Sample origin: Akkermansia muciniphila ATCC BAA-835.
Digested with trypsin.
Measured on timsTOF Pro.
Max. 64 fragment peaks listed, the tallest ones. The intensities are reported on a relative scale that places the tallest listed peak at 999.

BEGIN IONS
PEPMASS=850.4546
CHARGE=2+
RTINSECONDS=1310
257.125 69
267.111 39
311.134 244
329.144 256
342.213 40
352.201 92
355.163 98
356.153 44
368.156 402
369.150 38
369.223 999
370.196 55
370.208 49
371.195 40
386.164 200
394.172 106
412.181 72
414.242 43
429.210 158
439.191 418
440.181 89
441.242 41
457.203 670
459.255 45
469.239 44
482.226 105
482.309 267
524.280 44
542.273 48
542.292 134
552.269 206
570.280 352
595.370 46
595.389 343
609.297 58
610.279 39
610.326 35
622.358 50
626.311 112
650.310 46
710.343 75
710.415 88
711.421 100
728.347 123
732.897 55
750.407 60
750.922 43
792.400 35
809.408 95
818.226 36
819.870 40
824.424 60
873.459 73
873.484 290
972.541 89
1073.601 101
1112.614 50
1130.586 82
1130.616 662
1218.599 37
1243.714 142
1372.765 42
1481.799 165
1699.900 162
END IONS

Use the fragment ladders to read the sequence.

Since the precursor at m/z 850.4546 has charge 2+, its neutral mass is 1698.895 Da.

With water plus a proton (19.018) as the starting point, the y ladder from the C-terminus reads:
y ion 369.223: +350.205 = unidentified residues
y ion 482.309: +113.086 = L/I
y ion 595.389: +113.080 = L/I
y ion 710.415: +115.026 = D
y ion 873.484: +163.069 = Y
y ion 972.541: +99.057 = V
y ion 1073.601: +101.060 = T
y ion 1130.616: +57.015 = G
y ion 1243.714: +113.098 = L/I
From the last y ion up to MH+: 456.19 = unidentified residues

The b series goes from the N-terminus, and its starting value is a proton (1.007):
b ion 329.144: +328.137 = unidentified residues
b ion 386.164: +57.020 = G
b ion 457.203: +71.039 = A
b ion 570.280: +113.077 = L/I
b ion 728.347: +158.067 = tentatively A + S, or G + T, order unknown
b ion 1218.599: +490.252 = unidentified residues

Putting the steps together: (328.137 Da)GALGTVYDLL(350.205 Da). This is not a full sequence. Read L as L or I.

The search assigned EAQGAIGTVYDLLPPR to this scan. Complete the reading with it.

328.137: EAQ, 328.138 by calculation
350.205: PPR, 350.207 by calculation
Its calculated mass is 1698.894 Da, and the precursor gives 1698.895.

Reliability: near certain
Fragment ions: y3 +PPR at 369.223; y4 +L at 482.309; y5 +L at 595.389; y6 +D at 710.415; y7 +Y at 873.484; y8 +V at 972.541; y9 +T at 1073.601; y10 +G at 1130.616; y11 +I at 1243.714; y11^2 at 622.358; y14^2 +QGA at 750.407; b3 +EAQ at 329.144; b4 +G at 386.164; b5 +A at 457.203; b6 +I at 570.280; b8 +GT at 728.347; b12 at 1218.599; y3-NH3 at 352.201; y10-H2O at 1112.614; y14-H2O at 1481.799; b3-H2O at 311.134; b4-H2O at 368.156; b5-H2O at 439.191; b5-NH3 at 440.181; b6-H2O at 552.269; b7-H2O at 609.297; b7-NH3 at 610.279; b8-H2O at 710.343; b9-H2O at 809.408; a5 at 429.210; a6 at 542.292; precursor at 1699.900; internal-AQG at 257.125; internal-QGAI at 370.208